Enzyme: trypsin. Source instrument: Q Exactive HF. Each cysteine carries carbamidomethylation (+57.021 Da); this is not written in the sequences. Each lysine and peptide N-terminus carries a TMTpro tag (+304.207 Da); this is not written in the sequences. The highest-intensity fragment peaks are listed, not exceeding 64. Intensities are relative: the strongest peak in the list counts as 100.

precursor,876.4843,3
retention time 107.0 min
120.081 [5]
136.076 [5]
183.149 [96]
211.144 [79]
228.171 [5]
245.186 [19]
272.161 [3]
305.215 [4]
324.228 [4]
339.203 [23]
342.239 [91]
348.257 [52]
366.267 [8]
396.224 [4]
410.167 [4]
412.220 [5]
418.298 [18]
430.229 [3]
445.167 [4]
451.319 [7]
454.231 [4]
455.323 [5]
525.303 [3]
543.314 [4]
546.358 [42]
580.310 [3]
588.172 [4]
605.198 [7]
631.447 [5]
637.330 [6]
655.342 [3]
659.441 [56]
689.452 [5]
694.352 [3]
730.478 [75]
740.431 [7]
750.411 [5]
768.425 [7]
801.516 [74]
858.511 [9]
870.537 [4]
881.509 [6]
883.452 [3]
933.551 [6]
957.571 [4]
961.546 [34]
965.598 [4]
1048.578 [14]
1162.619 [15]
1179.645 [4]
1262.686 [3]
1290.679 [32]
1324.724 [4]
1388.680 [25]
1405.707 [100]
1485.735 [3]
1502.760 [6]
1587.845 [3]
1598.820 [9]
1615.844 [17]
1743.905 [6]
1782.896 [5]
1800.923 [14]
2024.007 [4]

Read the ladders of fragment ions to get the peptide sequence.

The uncharged mass of the precursor at m/z 876.4843 (3+) is 2626.431 Da.

Series: y; read from: C-terminus; start: water plus a proton (19.018):
y2 245.186: +226.168 = a mass that would fit L/I + L/I
y3 342.239: +97.053 = P
y4 455.323: +113.084 = L/I
Gap between the last y ion and the whole peptide (MH+): 2172.12 = a gap (residues unknown)

b series, reading in from the N-terminus, initial value a proton (1.007):
b1 418.298: +417.291 = L/I with the terminal +304.21
b2 546.358: +128.060 = Q
b3 659.441: +113.083 = L/I
b4 730.478: +71.037 = A
b5 801.516: +71.038 = A
b6 961.546: +160.030 = C(+57.02)
b7 1048.578: +87.032 = S
b8 1162.619: +114.041 = N
b9 1290.679: +128.060 = Q
b10 1405.707: +115.028 = D
b11 1502.760: +97.053 = P
b12 1615.844: +113.084 = L/I
b13 1743.905: +128.061 = Q
b14 1800.923: +57.018 = G

b 1800.923 plus y 455.323 differs from the neutral mass plus two protons by 372.20 = a gap (residues unknown)

These steps get as far as LQLAACSNQDPLQG[gap 372.20]LP[gap 226.168], leaving the gaps open. I and L are not distinguished.

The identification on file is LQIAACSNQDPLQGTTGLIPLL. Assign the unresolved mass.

- TTGL: calculated 372.201, observed 372.20
- LL: calculated 226.168, observed 226.168
Whole peptide: calculated 2626.432 Da, measured 2626.431.

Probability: 99%
Labelled peaks: y2 = 245.186; y3 = 342.239; y4 = 455.323; b1 = 418.298; b2 = 546.358; b3 = 659.441; b4 = 730.478; b5 = 801.516; b6 = 961.546; b7 = 1048.578; b8 = 1162.619; b9 = 1290.679; b10 = 1405.707; b11 = 1502.760; b12 = 1615.844; b13 = 1743.905; b14 = 1800.923; y3-H2O = 324.228; b10-NH3 = 1388.680; b11-NH3 = 1485.735; b12-NH3 = 1598.820; a3 = 631.447; a6 = 933.551; a9 = 1262.686; a12 = 1587.845; int. PL-CO = 183.149; int. PL = 211.144; int. TGL = 272.161; int. PLQ = 339.203; int. PLQG = 396.224; int. SNQD = 445.167; int. QDPL = 454.231; cleaved tag = 305.215